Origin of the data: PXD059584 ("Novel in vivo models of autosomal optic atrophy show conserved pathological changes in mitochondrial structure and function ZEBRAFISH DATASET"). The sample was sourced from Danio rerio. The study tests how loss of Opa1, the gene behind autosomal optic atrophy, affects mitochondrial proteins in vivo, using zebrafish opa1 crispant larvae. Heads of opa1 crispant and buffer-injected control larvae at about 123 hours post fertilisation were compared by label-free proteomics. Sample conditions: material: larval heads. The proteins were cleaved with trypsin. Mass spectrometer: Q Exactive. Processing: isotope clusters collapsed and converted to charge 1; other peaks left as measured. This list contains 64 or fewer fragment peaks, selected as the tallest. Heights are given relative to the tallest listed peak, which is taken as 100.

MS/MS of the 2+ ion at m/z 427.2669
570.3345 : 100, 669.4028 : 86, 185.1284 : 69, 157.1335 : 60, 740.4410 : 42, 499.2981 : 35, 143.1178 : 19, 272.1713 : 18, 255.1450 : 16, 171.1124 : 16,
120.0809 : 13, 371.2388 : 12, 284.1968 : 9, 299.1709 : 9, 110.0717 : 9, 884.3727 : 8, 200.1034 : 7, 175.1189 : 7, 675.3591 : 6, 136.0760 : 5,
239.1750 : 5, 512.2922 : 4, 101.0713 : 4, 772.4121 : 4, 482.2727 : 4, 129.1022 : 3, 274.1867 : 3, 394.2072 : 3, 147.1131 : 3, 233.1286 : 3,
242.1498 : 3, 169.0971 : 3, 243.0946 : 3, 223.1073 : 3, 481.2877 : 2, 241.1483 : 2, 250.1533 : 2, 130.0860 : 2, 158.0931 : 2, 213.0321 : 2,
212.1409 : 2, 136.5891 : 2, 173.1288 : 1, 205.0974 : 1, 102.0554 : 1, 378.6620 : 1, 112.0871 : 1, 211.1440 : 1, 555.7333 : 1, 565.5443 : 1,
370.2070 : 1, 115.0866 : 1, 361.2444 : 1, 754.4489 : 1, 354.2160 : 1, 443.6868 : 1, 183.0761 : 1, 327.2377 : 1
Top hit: LAVAQVPR (99%)
Mods: none; Elemental formula: C38H68N12O10; Calculated mass: 852.5181 Da; Precursor mass error: +1.3 ppm; Matched intensity: 84%; Bonds covered: 7 of 7; Protein match: Transketolase (tkta, E7F8S4); Organism: Danio rerio
Ions assigned:
* 101.0713 = Q immonium
* 112.0871 = R-17 immonium
* 143.1178 = internal-AV-28
* 157.1335 = a2
* 158.0931 = y1-17
* 171.1124 = internal-AV
* 175.1189 = y1
* 185.1284 = b2
* 200.1034 = internal-AQ
* 242.1498 = internal-AVA
* 250.1533 = y4^2+
* 255.1450 = y2-17
* 272.1713 = y2
* 284.1968 = b3
* 299.1709 = internal-VAQ
* 354.2160 = y3-17
* 370.2070 = internal-AVAQ
* 371.2388 = y3
* 481.2877 = y4-18
* 482.2727 = y4-17
* 499.2981 = y4
* 570.3345 = y5
* 669.4028 = y6
* 740.4410 = y7